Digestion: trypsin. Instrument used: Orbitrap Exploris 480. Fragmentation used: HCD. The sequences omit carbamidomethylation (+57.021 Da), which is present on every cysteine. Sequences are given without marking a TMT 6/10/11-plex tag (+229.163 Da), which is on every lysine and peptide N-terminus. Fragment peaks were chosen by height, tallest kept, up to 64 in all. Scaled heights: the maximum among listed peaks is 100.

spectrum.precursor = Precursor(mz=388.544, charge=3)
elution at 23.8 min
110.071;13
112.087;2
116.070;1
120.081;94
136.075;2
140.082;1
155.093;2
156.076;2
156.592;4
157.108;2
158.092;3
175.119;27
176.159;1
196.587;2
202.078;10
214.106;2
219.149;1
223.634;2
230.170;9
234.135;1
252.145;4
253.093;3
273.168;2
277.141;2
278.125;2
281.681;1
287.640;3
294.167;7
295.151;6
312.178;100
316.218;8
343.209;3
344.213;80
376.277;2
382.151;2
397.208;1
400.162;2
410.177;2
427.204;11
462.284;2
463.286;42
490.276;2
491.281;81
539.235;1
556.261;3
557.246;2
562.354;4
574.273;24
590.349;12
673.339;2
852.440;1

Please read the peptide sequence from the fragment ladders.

The precursor at m/z 388.544 with charge 3+ has a neutral mass of 1162.610 Da.

y series, C-terminal residue first, counted from water plus a proton (19.018):
y1 175.119: +156.101 = R
y2 312.178: +137.059 = H
y3 427.204: +115.026 = D
y4 574.273: +147.069 = F
y5 673.339: +99.066 = V
End of the y ladder to MH+: 490.28 = a gap that fits F + N, after taking off the terminal +229.16 (order open)

The b-ion series, read from the N-terminus, with a start of 1.007 (one proton):
b1 344.213: +343.206 = N with the terminal +229.16
b2 491.281: +147.068 = F
b3 590.349: +99.068 = V
b5 852.440: +262.091 = a gap that fits D + F, or M + M (order open)
Last b ion to whole peptide (MH+, less water): 293.17 = a gap that fits H + R (order open)

Matched peptide: NFVFDHR. Calculated mass: 1162.609 Da.

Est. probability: 99%
Peak identities:
110.07  imm H
112.09  imm R-17
120.08  imm F
156.59  y2^2
157.11  y1-18
158.09  y1-17
175.12  y1
214.11  y3^2
230.17  cleaved tag
253.09  DH internal
287.64  y4^2
294.17  y2-18
295.15  y2-17
312.18  y2
316.22  a1
344.21  b1
400.16  FDH internal
410.18  y3-17
427.20  y3
463.29  a2
491.28  b2
556.26  y4-18
557.25  y4-17
562.35  a3
574.27  y4
590.35  b3
673.34  y5
852.44  b5